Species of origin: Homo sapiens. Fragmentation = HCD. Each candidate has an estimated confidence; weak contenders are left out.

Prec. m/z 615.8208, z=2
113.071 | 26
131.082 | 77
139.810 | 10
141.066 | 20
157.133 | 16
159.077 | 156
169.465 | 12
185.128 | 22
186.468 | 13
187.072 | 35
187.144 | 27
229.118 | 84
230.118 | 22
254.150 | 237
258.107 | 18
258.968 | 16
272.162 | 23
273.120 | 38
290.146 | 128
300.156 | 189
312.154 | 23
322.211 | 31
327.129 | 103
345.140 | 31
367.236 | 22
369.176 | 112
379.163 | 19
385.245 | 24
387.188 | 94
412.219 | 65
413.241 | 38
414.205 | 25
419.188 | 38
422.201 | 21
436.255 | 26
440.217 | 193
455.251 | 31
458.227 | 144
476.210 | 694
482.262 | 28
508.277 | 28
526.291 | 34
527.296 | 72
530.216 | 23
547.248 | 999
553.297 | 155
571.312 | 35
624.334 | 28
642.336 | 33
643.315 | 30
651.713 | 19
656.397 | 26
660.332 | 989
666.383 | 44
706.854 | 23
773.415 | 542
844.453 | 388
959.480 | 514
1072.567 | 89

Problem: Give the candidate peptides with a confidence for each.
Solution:
- GTLDALLAGERD (confidence 0.99)

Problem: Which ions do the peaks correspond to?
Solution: 290.15 is y2, 419.19 is y3, 476.21 is y4, 547.25 is y5, 660.33 is y6, 773.42 is y7, 844.45 is y8, 959.48 is y9, 1072.57 is y10, 159.08 is b2, 272.16 is b3, 387.19 is b4, 458.23 is b5, 571.31 is b6, 273.12 is y2-NH3, 530.22 is y5-NH3, 141.07 is b2-H2O, 254.15 is b3-H2O, 369.18 is b4-H2O, 440.22 is b5-H2O, 553.30 is b6-H2O, 666.38 is b7-H2O, 131.08 is a2, 157.13 is AL-CO internal, 185.13 is AL internal, 187.07 is DA internal, 229.12 is LD internal, 258.11 is AGE internal, 300.16 is LDA internal, 413.24 is LDAL internal

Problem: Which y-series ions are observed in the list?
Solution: y2, y3, y4, y5, y6, y7, y8, y9 and y10.

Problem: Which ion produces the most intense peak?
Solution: The ion observed at m/z 547.248 is y5. It represents the last 5 residues (AGERD), charge 1+.

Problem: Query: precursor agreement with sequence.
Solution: m/z (calc) = 615.8199; error = +1.5 ppm.